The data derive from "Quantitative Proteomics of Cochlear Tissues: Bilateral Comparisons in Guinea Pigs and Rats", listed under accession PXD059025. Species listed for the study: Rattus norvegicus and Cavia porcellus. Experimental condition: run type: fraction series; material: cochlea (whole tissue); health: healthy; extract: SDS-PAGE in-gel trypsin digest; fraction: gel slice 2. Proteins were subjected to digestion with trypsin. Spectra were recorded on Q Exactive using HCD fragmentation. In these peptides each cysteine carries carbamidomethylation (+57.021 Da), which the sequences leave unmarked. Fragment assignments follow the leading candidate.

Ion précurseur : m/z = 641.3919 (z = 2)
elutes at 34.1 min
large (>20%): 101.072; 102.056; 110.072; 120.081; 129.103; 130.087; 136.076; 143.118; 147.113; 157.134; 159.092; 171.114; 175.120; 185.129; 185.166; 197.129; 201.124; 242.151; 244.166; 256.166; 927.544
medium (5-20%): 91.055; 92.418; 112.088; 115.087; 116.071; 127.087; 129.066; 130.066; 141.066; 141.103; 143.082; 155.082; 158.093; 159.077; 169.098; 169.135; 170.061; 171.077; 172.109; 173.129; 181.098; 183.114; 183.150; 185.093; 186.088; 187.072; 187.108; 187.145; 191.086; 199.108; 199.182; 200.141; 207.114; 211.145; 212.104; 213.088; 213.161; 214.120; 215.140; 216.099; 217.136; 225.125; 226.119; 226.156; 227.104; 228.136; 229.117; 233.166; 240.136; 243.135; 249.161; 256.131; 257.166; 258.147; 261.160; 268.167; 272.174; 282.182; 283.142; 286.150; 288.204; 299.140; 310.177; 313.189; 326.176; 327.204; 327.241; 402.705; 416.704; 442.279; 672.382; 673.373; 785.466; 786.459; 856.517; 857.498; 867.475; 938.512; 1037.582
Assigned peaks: 175.120 -> y1 +R, 672.382 -> y6, 785.466 -> y7 +I, 927.544 -> y9 +AA, 185.129 -> b2 +LA, 256.166 -> b3 +A, 158.093 -> y1-17, 286.150 -> y2-17, 157.134 -> a2, 101.072 -> immonium Q, 112.088 -> immonium R-17
Potential peptides:
1) LAAVAAINAAIQR, secure
Modifications: none; Theoretical neutral mass: 1280.7565 Da; Bond coverage: 6 of 12; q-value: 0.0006; Observed mass: 1280.769 Da; Residues whose order the peaks leave open: L1-A2, N8-Q12